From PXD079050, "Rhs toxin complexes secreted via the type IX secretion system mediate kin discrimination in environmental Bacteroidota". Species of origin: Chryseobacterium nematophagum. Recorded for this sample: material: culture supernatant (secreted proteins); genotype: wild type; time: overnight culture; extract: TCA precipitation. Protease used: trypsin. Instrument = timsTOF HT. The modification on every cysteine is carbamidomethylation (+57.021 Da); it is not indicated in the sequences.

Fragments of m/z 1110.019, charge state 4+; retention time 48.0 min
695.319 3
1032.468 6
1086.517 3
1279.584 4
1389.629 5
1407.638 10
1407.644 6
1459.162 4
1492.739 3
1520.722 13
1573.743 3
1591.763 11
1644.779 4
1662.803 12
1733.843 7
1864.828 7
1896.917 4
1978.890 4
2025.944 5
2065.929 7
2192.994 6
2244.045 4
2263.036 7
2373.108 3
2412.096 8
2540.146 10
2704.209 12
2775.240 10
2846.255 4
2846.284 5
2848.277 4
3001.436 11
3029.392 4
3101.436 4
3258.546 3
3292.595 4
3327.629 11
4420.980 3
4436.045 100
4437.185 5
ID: RPNGYNQSNFTQIAAAYEFAQ(deam)SIGDYSTNSPNHHGTPPQR
Probability: 30%
Close rivals: RPNGYNQSNFTQIAAAYEFAQSIGDYSTNSPNHHGTPPQ(deam)R (confidence 20%); RPNGYNQSNFTQIAAAYEFAQSIGDYSTNSPN(deam)HHGTPPQR (confidence 15%); RPNGYNQSNFTQIAAAYEFAQSIGDYSTN(deam)SPNHHGTPPQR (confidence 10%); something else (confidence 25%)
The peaks do not settle the modification site.
Precursor neutral mass: 4436.047 Da
Ion assignments, assuming the first:
y17: 1864.828
y22: 2412.096
y24: 2704.209
y25: 2775.240
y26: 2846.284
y27 2+: 1459.162
b11: 1279.584
b12: 1407.638
b13: 1520.722
b14: 1591.763
b15: 1662.803
b16: 1733.843
b17: 1896.917
b18: 2025.944
b20: 2244.045
b21: 2373.108
b12-H2O: 1389.629
b12-H2O 2+: 695.319
b14-H2O: 1573.743
b15-H2O: 1644.779
a13: 1492.739